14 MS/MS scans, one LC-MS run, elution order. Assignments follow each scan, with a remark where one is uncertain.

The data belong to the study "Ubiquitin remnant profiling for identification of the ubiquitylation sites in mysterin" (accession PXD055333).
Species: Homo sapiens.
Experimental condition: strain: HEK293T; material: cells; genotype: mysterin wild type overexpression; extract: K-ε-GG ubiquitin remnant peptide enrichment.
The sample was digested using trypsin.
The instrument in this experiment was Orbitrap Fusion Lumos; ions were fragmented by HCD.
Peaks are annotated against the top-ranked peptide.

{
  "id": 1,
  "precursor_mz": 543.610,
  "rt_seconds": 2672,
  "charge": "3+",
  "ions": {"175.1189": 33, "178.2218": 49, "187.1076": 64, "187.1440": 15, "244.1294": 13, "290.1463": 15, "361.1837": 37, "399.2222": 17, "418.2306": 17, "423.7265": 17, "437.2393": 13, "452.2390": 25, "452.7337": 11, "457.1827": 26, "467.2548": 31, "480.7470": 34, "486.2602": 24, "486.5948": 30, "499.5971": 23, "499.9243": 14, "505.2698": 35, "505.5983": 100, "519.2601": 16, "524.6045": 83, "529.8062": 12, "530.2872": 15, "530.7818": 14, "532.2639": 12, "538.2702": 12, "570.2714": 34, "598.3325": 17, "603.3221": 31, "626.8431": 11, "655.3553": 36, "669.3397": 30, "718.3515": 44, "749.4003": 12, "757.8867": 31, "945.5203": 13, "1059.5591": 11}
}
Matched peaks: 175.1189 y1, 290.1463 y2, 361.1837 y3, 603.3221 y4, 718.3515 y5, 480.7470 y6^2+, 1059.5591 y7, 530.2872 y7^2+, 655.3553 y9^2+, 437.2393 y9^3+, 486.2602 y10^3+, 505.2698 y11^3+, 457.1827 b4, 570.2714 b5, 669.3397 b6, 486.5948 y10^3+ iso1
Rank 1: DGFHLVK(+114.04)DK(+114.04)ADR (confidence 0.90)
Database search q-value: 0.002

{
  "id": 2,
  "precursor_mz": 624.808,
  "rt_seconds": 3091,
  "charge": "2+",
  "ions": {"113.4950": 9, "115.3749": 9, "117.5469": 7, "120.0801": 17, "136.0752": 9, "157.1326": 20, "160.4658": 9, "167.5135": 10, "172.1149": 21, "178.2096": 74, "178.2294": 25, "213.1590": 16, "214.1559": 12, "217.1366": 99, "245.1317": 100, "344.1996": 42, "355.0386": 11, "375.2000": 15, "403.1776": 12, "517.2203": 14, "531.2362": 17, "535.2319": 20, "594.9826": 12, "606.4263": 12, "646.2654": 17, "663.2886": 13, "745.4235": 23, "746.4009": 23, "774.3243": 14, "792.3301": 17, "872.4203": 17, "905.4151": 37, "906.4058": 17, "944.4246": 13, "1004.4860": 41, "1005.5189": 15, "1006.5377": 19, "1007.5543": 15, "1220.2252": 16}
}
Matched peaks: 375.2000 y2, 535.2319 y3, 663.2886 y4, 792.3301 y5, 905.4151 y6, 1004.4860 y7, 245.1317 b2, 344.1996 b3, 517.2203 y3-H2O, 646.2654 y4-NH3, 774.3243 y5-H2O, 217.1366 a2, 213.1590 int LV, 403.1776 int C(+57.02)K(+114.04), 531.2362 int QC(+57.02)K(+114.04)
Rank 1: MLVIEQC(+57.02)K(+114.04)N (confidence 0.99)
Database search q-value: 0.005
Peptide ends: one end was not made by the enzyme

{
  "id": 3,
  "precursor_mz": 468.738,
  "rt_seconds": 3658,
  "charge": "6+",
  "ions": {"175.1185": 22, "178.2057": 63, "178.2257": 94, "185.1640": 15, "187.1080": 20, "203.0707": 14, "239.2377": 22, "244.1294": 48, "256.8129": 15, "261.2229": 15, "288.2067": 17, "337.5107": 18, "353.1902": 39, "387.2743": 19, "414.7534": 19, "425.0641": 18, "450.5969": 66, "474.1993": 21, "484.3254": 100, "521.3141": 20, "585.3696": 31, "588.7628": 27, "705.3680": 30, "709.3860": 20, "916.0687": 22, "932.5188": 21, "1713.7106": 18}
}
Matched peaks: 175.1185 y1, 288.2067 y2, 387.2743 y3, 484.3254 y4, 585.3696 y5, 521.3141 y8^2+, 588.7628 b9-H2O^2+, 474.1993 int PFND
Rank 1: HC(+57.02)EHTK(+114.04)SLSPFNDVVDK(+114.04)TPVIR (confidence 0.30); another sequence or form (confidence 0.70)

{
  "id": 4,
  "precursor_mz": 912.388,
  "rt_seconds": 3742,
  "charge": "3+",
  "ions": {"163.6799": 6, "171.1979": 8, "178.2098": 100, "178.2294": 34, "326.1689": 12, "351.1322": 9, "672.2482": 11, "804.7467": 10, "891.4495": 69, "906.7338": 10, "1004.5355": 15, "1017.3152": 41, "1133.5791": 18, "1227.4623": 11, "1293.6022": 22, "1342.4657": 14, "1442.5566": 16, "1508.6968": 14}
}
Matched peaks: 891.4495 y7, 1004.5355 y8, 1133.5791 y9, 1293.6022 y10, 1017.3152 b9, 1227.4623 b11, 1342.4657 b12
Rank 1: HTGC(+57.02)C(+57.02)GDNDPIDVC(+57.02)EIGSK(+114.04)VC(+57.02)AR picked at isotope +1 (confidence 0.90)
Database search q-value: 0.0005

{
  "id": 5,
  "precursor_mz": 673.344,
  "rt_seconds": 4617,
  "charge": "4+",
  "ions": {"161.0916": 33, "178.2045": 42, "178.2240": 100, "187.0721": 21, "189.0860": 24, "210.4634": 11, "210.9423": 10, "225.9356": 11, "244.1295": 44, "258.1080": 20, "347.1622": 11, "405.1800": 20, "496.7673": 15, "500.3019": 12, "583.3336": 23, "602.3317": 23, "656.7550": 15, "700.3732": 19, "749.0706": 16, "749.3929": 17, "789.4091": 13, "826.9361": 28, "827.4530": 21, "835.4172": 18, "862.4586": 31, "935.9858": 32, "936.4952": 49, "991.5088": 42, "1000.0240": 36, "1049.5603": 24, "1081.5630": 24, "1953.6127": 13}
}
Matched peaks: 583.3336 y4, 1081.5630 y9, 826.9361 y13^2+, 862.4586 y14^2+, 935.9858 y15^2+, 1000.0240 y16^2+, 1049.5603 y17^2+, 749.0706 y18^3+, 189.0860 b2, 496.7673 y8-H2O^2+, 991.5088 y16-NH3^2+, 161.0916 a2, 187.0721 int GE, 258.1080 int GEA, 405.1800 int GEAF, 936.4952 y15^2+ iso1
Rank 1: STGEAFVQFASK(+114.04)EIAENALGK(+114.04)HK (confidence 0.35); another sequence or form (confidence 0.65)

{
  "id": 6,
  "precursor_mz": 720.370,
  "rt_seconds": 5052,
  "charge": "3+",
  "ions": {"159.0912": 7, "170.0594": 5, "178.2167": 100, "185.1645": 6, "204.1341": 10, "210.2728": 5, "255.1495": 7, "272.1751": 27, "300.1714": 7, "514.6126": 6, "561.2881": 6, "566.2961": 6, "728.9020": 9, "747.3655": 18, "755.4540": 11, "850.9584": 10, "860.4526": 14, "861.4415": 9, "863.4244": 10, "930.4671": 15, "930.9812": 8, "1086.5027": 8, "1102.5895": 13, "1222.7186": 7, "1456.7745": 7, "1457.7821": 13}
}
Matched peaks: 204.1341 y2, 561.2881 y5, 747.3655 y6, 860.4526 y7, 1102.5895 y8, 1456.7745 y12, 728.9020 y12^2+, 930.4671 y16^2+, 300.1714 b2, 272.1751 a2, 159.0912 immonium W
Rank 1: WLC(+57.02)AATGPSIK(+114.04)IWDLEGK (confidence 0.90)
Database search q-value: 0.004
Peptide ends: one end was not made by the enzyme

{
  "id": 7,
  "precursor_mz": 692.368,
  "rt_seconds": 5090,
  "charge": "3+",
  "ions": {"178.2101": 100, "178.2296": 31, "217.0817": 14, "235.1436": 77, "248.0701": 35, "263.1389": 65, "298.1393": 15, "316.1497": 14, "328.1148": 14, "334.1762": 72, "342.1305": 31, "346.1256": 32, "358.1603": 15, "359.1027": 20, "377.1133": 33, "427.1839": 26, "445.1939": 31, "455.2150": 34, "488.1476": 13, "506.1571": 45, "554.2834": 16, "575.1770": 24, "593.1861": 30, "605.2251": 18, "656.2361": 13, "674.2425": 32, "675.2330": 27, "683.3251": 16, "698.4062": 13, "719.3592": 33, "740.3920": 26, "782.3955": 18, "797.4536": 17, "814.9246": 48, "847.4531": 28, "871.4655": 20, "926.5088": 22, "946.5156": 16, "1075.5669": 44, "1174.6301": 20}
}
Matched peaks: 719.3592 y5, 847.4531 y6, 946.5156 y7, 1075.5669 y8, 1174.6301 y9, 814.9246 y13^2+, 871.4655 y14^2+, 263.1389 b2, 334.1762 b3, 235.1436 a2, 342.1305 int PED, 358.1603 int EDL, 455.2150 int LPED, 554.2834 int PEDLV, 683.3251 int PEDLVE
Rank 1: VYALPEDLVEVKPK(+114.04)MVM (confidence 0.98)
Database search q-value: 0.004
Peptide ends: one end was not made by the enzyme

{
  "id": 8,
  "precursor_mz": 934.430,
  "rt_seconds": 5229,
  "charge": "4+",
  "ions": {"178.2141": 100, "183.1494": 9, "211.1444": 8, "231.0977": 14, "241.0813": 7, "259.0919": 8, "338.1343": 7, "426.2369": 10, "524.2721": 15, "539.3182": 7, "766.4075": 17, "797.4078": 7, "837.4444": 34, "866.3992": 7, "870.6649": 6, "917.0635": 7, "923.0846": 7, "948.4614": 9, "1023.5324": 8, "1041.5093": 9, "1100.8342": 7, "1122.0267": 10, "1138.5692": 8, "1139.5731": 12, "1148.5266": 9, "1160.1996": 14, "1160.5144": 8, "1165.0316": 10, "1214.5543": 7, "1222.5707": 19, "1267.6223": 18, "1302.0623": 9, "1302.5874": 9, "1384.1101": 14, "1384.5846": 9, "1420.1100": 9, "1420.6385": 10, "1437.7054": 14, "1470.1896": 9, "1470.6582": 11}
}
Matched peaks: 524.2721 y4, 766.4075 y5, 837.4444 y6, 1023.5324 y8, 1138.5692 y9, 1267.6223 y10, 1437.7054 y12, 948.4614 y15^2+, 1041.5093 y16^2+, 1165.0316 y18^2+, 1302.0623 y20^2+, 259.0919 b2, 797.4078 b7, 241.0813 b2-H2O, 338.1343 b3-H2O, 231.0977 a2, 426.2369 int PLSQ, 539.3182 int PLSQI
Rank 1: EEPLSQITAYC(+57.02)NSC(+57.02)WDTK(+114.04)GLEDSVAK(+114.04)TFEK (confidence 0.30); another sequence or form (confidence 0.70)

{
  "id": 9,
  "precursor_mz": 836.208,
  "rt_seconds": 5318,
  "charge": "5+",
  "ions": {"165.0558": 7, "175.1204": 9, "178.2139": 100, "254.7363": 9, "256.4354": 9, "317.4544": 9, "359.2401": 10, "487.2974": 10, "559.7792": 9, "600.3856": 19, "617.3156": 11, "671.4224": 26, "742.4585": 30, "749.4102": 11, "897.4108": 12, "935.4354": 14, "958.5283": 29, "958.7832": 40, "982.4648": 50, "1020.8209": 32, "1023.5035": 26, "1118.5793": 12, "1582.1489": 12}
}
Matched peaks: 175.1204 y1, 359.2401 y3, 487.2974 y4, 600.3856 y5, 671.4224 y6, 742.4585 y7, 958.5283 y9, 1118.5793 y10, 559.7792 y10^2+, 617.3156 b4, 897.4108 b24^3+, 958.7832 b26^3+, 982.4648 b27^3+
Rank 1: NM(+15.99)K(+114.04)LADDVDLEQVANETHGHVGADLAALC(+57.02)SEAALQAIR picked at isotope +1 (confidence 0.85); another sequence or form (confidence 0.15)
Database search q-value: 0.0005

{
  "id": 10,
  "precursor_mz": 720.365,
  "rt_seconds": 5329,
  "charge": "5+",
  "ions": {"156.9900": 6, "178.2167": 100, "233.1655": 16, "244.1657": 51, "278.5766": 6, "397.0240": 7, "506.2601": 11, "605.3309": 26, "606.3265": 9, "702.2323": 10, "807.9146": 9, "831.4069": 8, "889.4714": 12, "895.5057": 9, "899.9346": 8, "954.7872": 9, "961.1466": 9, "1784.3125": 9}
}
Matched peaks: 244.1657 y2, 506.2601 y4, 605.3309 y5, 889.4714 y8, 233.1655 a2
Rank 1: LFTSDLQDK(+114.04)NEYKVLEGHTDFINGLVFDPK picked at isotope +1 (confidence 0.30); LFTSDLQDKNEYK(+114.04)VLEGHTDFINGLVFDPK picked at isotope +1 (confidence 0.30); another sequence or form (confidence 0.40)
These differ only in where the modification sits.

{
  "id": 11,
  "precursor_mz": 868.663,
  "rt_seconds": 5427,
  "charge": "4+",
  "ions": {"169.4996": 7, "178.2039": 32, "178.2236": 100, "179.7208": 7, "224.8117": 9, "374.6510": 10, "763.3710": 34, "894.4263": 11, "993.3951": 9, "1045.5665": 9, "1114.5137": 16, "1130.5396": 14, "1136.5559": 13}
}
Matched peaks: 763.3710 y7, 894.4263 y8, 1136.5559 y9, 1114.5137 y18^2+, 1130.5396 b10
Rank 1: LM(+15.99)DLDVEQLGIPEQEYSC(+57.02)VVK(+114.04)MPSGEFAR picked at isotope +1 (confidence 0.60); another sequence or form (confidence 0.40)

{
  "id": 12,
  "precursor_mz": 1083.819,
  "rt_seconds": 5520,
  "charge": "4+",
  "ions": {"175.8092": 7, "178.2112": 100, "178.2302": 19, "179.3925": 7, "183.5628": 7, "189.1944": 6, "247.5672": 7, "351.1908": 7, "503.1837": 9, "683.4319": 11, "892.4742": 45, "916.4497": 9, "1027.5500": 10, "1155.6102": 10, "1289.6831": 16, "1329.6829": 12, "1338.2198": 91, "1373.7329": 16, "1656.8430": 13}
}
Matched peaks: 1027.5500 y9, 1155.6102 y10, 1289.6831 y23^2+, 1338.2198 y24^2+, 892.4742 y24^3+, 1373.7329 y25^2+, 1656.8430 b15, 1329.6829 b36^3+
Rank 1: INELTGIK(+114.04)ESDTGLAPPALWDLAADKQTLQSEQPLQVAR picked at isotope +1 (confidence 0.60); another sequence or form (confidence 0.40)

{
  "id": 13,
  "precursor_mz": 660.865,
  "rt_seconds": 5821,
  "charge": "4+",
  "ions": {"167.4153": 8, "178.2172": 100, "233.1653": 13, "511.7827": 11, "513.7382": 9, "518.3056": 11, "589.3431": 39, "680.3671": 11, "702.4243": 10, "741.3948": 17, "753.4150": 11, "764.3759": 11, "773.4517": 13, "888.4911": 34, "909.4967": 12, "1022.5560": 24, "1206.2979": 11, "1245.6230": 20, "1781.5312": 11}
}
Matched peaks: 518.3056 y3, 589.3431 y4, 702.4243 y5, 773.4517 y6, 888.4911 y7, 1245.6230 y10, 753.4150 y12^2+, 741.3948 b6, 909.4967 b8, 1022.5560 b9, 511.7827 b9^2+
Rank 1: LAK(+114.04)ENAPAIIFIDEIDAIATK(+114.04)R (confidence 0.35); another sequence or form (confidence 0.65)

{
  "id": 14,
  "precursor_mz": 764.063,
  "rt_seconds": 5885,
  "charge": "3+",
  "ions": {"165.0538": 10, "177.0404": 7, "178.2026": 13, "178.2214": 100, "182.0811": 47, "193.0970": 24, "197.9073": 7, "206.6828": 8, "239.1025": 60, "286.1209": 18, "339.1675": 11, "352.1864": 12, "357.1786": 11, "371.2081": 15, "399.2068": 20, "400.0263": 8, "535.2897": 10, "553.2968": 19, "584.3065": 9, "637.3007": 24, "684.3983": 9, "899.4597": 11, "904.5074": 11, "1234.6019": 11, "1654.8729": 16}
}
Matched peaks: 182.0811 y1, 239.1025 y2, 352.1864 y3, 637.3007 y6, 357.1786 b4, 684.3983 b7, 339.1675 b4-H2O, 553.2968 b6-H2O, 286.1209 int PGM, 399.2068 int PGMI
Rank 1: EGGLLTLAGAK(+114.04)AALDGTPGMIGY (confidence 0.90)
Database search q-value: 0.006
Peptide ends: one end was not made by the enzyme